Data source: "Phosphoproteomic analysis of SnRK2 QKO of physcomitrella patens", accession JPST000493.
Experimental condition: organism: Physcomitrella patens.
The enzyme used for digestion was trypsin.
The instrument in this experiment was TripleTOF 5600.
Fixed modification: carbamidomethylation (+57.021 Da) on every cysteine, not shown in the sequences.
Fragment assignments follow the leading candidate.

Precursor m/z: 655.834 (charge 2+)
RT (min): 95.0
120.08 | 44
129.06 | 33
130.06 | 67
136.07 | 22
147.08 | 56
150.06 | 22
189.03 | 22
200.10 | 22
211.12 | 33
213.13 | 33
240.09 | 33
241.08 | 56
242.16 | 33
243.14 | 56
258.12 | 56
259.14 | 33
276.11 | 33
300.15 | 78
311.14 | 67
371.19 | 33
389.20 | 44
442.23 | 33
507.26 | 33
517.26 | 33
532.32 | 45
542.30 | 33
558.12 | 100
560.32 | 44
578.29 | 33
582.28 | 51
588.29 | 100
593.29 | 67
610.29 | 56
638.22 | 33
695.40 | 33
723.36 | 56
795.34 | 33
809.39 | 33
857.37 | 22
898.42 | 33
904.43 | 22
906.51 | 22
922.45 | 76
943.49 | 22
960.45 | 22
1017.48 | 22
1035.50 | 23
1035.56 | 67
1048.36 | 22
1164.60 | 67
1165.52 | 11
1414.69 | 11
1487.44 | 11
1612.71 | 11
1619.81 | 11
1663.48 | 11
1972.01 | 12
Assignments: y1 147.08 | y3 389.20 | y4 517.26 | y5 588.29 | y7 898.42 | b2 243.14 | b3 300.15 | b6 723.36 | b8 922.45 | b9 1035.56 | b10 1164.60 | y1-H2O 129.06 | y3-H2O 371.19 | b5-H2O 542.30 | int(AQLE) 442.23 | immonium F 120.08
Rank 1: IEGIFYAQLEQ
Conf.: 0.99
Modified residues: none; Molecular formula: C61H91N13O19; Theoretical neutral mass: 1309.6554 Da; Matched intensity: 38%; Backbone bonds with an ion: 8 of 10; Stretches of unproven order: I1-E2, F5-Y6